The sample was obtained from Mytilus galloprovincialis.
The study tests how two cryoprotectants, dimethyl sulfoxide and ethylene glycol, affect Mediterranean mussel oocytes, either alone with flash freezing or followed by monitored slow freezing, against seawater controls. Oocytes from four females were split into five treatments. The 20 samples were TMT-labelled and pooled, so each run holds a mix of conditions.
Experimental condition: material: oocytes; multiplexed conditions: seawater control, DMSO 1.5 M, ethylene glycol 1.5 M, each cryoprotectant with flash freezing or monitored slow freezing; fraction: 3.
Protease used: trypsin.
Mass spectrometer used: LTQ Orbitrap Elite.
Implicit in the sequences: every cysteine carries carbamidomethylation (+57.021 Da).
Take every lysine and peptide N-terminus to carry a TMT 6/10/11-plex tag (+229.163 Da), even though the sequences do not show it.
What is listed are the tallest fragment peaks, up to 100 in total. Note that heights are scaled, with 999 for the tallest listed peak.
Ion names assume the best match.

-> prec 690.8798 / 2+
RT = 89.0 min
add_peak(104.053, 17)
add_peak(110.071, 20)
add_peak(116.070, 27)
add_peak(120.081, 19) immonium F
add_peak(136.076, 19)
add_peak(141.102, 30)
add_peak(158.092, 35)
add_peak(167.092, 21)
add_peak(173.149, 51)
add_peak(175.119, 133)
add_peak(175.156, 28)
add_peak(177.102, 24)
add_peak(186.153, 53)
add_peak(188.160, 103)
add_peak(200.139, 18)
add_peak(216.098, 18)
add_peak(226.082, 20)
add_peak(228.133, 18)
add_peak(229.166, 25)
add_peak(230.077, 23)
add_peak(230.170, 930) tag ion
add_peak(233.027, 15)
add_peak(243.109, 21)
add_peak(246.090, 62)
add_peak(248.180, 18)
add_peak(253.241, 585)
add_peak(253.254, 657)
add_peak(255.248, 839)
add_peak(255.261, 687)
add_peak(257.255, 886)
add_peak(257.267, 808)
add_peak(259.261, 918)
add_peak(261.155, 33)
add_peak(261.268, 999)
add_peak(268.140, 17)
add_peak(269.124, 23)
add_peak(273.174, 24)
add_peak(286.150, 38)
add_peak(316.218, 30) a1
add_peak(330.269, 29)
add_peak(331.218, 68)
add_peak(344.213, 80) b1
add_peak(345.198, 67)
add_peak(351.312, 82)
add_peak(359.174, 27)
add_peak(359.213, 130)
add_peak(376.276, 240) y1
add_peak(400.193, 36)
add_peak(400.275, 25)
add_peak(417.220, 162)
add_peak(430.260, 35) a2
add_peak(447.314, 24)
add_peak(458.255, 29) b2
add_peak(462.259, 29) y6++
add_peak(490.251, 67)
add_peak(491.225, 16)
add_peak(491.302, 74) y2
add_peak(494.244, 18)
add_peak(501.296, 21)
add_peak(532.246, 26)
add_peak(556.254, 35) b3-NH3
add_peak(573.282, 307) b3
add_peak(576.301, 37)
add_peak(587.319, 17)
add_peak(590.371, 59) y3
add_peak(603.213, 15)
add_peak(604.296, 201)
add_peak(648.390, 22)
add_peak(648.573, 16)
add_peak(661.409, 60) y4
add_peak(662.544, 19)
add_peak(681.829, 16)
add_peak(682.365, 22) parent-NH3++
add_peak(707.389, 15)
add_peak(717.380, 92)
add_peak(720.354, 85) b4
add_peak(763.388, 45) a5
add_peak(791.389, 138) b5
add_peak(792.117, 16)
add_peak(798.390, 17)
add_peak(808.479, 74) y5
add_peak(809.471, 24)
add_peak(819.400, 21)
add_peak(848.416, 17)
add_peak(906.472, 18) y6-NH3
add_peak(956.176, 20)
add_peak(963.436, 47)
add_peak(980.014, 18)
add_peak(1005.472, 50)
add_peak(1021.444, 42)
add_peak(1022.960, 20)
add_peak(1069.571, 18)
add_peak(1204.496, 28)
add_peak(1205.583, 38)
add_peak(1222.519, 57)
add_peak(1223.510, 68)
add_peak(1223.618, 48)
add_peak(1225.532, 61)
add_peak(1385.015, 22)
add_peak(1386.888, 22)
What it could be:
1) NNDFAVDK (90%)
Modified residues: only the fixed ones; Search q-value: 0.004; Order not shown by the fragments: none